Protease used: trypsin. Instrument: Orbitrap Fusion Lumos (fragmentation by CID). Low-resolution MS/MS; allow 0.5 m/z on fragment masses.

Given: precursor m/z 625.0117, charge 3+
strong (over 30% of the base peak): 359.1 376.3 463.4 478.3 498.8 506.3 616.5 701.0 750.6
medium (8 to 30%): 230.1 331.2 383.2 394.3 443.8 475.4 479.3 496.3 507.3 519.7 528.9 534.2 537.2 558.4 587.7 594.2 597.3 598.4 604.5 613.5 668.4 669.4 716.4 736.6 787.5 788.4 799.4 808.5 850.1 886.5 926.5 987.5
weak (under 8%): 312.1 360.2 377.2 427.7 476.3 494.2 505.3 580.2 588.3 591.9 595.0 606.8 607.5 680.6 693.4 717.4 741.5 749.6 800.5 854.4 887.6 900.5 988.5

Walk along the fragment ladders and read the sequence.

The uncharged mass of the precursor at m/z 625.0117 (3+) is 1872.013 Da.

y series from the C-terminal end, starting value H2O + H+ (19.018):
y2 312.1: +293.1 = a gap that fits H + R (order open)
y3 383.2: +71.1 = A
y4 496.3: +113.1 = L/I
y5 597.3: +101.0 = T
y6 668.4: +71.1 = A
y7 799.4: +131.0 = M
y8 900.5: +101.1 = T
y9 987.5: +87.0 = S
The last y ion falls 885.5 short of MH+, which corresponds to a gap, left open

b ions: N-terminus first, starting mass one proton (1.007):
b1 377.2: +376.2 = F with the terminal +229.16
b? 716.4: +339.2 = a gap, left open
b? 787.5: +71.1 = A
b? 886.5: +99.0 = V

These steps get as far as [TMT6plex]-F[gap 339.2]AVSTMATLA[gap 293.1], leaving the gaps open. Leu and Ile weigh the same, so both are written L.

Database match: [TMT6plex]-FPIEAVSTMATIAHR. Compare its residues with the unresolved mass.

339.2: PIE, 339.179 by calculation
293.1: HR, 293.160 by calculation
The peptide's calculated mass is 1872.013 Da.

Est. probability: 0.99
Fragment ions:
312.1 y2
377.2 b1
383.2 y3
478.3 b7-H2O 2+ or y4-H2O
496.3 y4
528.9 b8-H2O 2+
597.3 y5
668.4 y6
669.4 y6 isotope
716.4 b4
717.4 b4 isotope
787.5 b5
788.4 b5 isotope
799.4 y7
800.5 y7 isotope
850.1 b14 2+
886.5 b6
887.6 b6 isotope
900.5 y8
987.5 y9
988.5 y9 isotope